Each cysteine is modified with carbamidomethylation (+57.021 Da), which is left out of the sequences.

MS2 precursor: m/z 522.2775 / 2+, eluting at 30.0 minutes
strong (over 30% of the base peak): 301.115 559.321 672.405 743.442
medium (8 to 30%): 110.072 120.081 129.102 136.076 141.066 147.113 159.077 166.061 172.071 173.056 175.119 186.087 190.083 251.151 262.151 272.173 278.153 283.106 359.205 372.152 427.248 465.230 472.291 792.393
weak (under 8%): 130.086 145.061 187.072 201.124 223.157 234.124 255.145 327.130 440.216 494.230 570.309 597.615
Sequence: DGQALSLSPR 0.99
Mods: none; Theoretical neutral mass: 1042.5407 Da; Backbone bonds with an ion: 8 of 9; Organism: Mus musculus; Precursor neutral mass: 1042.540 Da
Ions assigned:
  145.061 a2+
  173.056 b2+
  175.119 y1+
  186.087 internal GQ
  201.124 internal LS
  255.145 y2-NH3+
  272.173 y2+
  283.106 b3-H2O+
  301.115 b3+
  359.205 y3+
  372.152 b4+
  427.248 y8-H2O++
  472.291 y4+
  559.321 y5+
  672.405 y6+
  743.442 y7+

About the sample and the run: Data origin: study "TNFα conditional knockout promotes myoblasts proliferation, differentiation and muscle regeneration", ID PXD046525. Sample organism: Mus musculus. Sample conditions: material: primary myoblasts; genotype: floxed control (Tnf flox); time: 2 days differentiation; extract: cytoplasmic protein fraction. Proteins were subjected to digestion with trypsin. Instrument used: Orbitrap Exploris 480. Fragmentation used: HCD.